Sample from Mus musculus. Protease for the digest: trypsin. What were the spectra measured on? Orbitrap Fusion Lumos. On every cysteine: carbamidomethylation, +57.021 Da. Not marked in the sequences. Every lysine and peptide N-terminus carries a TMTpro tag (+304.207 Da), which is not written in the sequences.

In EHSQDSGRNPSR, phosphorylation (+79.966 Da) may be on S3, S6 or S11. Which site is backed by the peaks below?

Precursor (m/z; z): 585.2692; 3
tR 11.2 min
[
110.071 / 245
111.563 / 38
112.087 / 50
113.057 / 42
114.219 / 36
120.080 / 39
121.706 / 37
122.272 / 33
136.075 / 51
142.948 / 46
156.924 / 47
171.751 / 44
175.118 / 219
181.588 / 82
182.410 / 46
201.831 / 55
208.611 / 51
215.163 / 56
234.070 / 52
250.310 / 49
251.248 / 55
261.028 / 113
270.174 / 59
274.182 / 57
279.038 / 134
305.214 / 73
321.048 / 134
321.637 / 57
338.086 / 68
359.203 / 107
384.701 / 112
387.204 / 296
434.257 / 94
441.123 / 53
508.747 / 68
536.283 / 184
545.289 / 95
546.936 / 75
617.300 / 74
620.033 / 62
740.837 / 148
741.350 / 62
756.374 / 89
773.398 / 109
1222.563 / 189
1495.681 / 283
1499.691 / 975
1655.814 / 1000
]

Site = S3; peptide = EHS[Phospho]QDSGRNPSR. The modification must be on S3, not on S6, to fit y7²⁺ at 387.204, y9²⁺ at 508.747 and y7 at 773.398. A fit to y3 at 359.203, y7²⁺ at 387.204 and y7 at 773.398 is obtained with S3 and not with S11.

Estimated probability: 99%
Matched peaks:
* 110.071 = H immonium
* 112.087 = R-NH3 immonium
* 175.118 = y1
* 305.214 = cleaved tag
* 359.203 = y3
* 384.701 = b4-H3PO4²⁺
* 387.204 = y7²⁺
* 434.257 = b1
* 508.747 = y9²⁺
* 741.350 = b11-H3PO4²⁺
* 756.374 = y7-NH3
* 773.398 = y7
* 1222.563 = y11-H3PO4